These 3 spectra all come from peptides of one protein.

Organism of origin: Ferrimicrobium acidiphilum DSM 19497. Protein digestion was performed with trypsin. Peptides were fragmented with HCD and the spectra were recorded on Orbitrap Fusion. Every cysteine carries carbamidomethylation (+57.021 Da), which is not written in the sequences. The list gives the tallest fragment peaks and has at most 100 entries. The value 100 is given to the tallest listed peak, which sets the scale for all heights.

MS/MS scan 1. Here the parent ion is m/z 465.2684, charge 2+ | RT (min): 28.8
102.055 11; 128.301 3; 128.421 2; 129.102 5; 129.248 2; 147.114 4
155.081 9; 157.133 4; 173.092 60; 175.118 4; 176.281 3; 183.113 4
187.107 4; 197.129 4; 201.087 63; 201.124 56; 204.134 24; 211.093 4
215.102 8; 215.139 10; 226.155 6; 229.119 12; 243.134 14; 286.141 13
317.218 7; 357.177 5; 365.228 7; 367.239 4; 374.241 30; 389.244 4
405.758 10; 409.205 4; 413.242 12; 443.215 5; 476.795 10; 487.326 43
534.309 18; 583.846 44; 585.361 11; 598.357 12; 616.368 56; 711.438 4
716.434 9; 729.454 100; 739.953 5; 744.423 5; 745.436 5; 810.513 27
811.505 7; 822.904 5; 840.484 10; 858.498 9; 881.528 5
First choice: AEIEIGIGK
ID confidence: firm
Peak assignments:
147.114,y1
204.134,y2
317.218,y3
374.241,y4
487.326,y5
616.368,y6
729.454,y7
365.228,y7^2
858.498,y8
201.087,b2
443.215,b4
129.102,y1-H2O
187.107,y2-NH3
598.357,y6-H2O
711.438,y7-H2O
840.484,y8-H2O
173.092,a2
215.139,internal-EI-CO
243.134,internal-EI
413.242,internal-IEIG
102.055,Imm-E

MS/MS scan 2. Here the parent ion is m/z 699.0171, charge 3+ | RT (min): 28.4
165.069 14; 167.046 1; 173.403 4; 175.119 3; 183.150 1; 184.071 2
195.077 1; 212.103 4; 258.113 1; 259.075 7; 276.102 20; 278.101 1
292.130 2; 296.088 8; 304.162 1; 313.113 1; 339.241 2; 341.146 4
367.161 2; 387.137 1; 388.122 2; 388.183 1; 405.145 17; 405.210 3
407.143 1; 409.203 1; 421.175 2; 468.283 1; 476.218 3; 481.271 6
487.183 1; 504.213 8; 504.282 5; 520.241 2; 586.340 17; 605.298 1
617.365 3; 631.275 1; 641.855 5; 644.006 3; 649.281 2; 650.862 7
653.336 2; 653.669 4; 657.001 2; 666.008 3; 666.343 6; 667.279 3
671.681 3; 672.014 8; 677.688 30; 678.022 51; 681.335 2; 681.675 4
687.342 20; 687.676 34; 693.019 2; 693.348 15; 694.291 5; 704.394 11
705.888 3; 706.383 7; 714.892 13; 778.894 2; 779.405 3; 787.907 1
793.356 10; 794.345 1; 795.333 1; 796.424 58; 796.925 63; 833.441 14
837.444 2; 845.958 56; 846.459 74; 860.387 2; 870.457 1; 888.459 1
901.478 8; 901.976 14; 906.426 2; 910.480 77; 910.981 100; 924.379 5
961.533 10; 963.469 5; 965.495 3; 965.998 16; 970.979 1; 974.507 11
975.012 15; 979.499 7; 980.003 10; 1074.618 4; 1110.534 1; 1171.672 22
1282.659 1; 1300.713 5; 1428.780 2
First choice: M(+15.99)QEVYQEPIKESLVTER
ID confidence: firm
Peak assignments:
175.119,y1
304.162,y2
405.210,y3
504.282,y4
617.365,y5
704.394,y6
833.441,y7
961.533,y8
481.271,y8^2
1074.618,y9
1171.672,y10
586.340,y10^2
1300.713,y11
650.862,y11^2
1428.780,y12
714.892,y12^2
796.424,y13^2
845.958,y14^2
910.480,y15^2
974.507,y16^2
276.102,b2
405.145,b3
504.213,b4
667.279,b5
795.333,b6
924.379,b7
388.183,y3-NH3
641.855,y11-H2O^2
705.888,y12-H2O^2
706.383,y12-NH3^2
787.907,y13-NH3^2
837.444,y14-NH3^2
901.478,y15-H2O^2
901.976,y15-NH3^2
965.495,y16-H2O^2
965.998,y16-NH3^2
212.103,b2-CH4SO
259.075,b2-NH3
341.146,b3-CH4SO
387.137,b3-H2O
388.122,b3-NH3
487.183,b4-NH3
860.387,b7-CH4SO
476.218,a4
677.688,precursor-CH4SO^3
693.019,precursor-H2O^3
693.348,precursor-NH3^3
292.130,internal-YQ
339.241,internal-PIK
421.175,internal-YQE
468.283,internal-EPIK
520.241,internal-QEVY
678.022,precursor-CH4SO^3 isotope
796.925,y13^2 isotope
846.459,y14^2 isotope
910.981,y15^2 isotope
975.012,y16^2 isotope

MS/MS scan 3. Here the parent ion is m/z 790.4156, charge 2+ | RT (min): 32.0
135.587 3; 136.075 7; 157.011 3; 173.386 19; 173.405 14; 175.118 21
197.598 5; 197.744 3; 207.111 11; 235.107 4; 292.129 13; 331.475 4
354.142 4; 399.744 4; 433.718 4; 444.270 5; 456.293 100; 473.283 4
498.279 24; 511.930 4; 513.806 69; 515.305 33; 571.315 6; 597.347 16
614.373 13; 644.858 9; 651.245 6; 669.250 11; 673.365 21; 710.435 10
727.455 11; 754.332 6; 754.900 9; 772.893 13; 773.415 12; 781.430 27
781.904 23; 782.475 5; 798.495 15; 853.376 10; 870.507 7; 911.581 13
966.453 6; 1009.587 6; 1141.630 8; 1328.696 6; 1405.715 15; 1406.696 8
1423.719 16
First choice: AYGFDDIAIVPSRR
ID confidence: firm
Peak assignments:
175.118,y1
515.305,y4
614.373,y5
727.455,y6
798.495,y7
911.581,y8
456.293,y8^2
513.806,y9^2
1141.630,y10
571.315,y10^2
644.858,y11^2
673.365,y12^2
754.900,y13^2
235.107,b2
292.129,b3
669.250,b6
853.376,b8
966.453,b9
1405.715,b13
498.279,y4-NH3
597.347,y5-NH3
710.435,y6-NH3
1009.587,y9-NH3
1328.696,y12-NH3
651.245,b6-H2O
207.111,a2
781.904,precursor-NH3^2
136.075,Imm-Y

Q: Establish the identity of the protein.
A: Putative oxidoreductase (FEAC_05060, A0A0D8FWX2).

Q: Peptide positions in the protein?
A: AEIEIGIGK (2-10), AYGFDDIAIVPSRR (15-28), MQEVYQEPIKESLVTER (107-123).

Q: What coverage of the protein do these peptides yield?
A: Coverage by residue: 40 of 387 (10%).